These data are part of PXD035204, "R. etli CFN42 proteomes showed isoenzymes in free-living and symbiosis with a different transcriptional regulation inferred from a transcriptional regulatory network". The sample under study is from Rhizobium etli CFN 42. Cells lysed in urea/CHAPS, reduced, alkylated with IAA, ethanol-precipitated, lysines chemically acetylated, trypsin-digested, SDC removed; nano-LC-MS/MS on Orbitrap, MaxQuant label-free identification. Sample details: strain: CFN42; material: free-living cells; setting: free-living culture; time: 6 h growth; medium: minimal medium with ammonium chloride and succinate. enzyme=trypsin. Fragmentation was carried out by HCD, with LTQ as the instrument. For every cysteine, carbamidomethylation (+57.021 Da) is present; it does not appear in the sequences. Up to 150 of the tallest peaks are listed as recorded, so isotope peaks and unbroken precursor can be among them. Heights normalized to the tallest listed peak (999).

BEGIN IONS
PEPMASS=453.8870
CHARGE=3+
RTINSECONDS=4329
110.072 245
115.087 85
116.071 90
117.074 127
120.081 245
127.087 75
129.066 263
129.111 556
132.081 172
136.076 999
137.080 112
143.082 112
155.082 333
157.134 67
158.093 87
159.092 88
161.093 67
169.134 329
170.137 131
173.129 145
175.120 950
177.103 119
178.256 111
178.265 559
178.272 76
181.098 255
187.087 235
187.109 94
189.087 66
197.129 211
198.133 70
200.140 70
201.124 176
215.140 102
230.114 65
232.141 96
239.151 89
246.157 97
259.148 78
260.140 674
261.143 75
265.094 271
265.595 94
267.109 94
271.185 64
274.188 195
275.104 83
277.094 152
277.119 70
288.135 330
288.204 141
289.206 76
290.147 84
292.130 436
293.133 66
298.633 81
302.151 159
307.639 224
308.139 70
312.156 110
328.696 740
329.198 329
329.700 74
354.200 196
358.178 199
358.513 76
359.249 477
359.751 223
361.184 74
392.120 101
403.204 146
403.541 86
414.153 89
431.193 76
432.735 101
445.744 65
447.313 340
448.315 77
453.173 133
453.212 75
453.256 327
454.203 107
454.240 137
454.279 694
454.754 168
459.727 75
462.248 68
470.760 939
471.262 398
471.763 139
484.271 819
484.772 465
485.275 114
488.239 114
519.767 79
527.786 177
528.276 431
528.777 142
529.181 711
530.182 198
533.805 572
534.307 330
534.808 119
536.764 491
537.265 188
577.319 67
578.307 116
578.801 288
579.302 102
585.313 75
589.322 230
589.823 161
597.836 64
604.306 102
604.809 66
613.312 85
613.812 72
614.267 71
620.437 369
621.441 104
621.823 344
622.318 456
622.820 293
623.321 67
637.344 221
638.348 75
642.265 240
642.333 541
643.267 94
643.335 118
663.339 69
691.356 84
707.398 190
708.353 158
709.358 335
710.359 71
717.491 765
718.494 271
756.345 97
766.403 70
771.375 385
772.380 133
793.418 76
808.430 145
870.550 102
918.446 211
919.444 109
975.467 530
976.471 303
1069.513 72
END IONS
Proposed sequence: TWPGFEGSSHVR [99%]
Mods: none; Calculated mass: 1358.6367 Da; Precursor mass error: +1.8 ppm; Protein: DNA (cytosine-5-)-methyltransferase (RHE_PF00108, Q2JZI5); Organism: Rhizobium etli; Precursor neutral mass: 1358.639 Da; Order not shown by the fragments: T1-W2, S8-H10
Matched peaks:
- imm. H, 110.072
- imm. F, 120.081
- y1-NH3, 158.093
- imm. W, 159.092
- y1, 175.120
- a2, 260.140
- a2 isotope, 261.143
- y2, 274.188
- b2, 288.135
- internal-PGF, 302.151
- y10+++, 358.178
- y10+++ isotope, 358.513
- internal-PGFE, 431.193
- y8++, 459.727
- y9++, 488.239
- y10++, 536.764
- y10++ isotope, 537.265
- y5, 585.313
- y6, 642.333
- y6 isotope, 643.335
- y7, 771.375
- y7 isotope, 772.380
- y8, 918.446
- y8 isotope, 919.444
- y9, 975.467
- y9 isotope, 976.471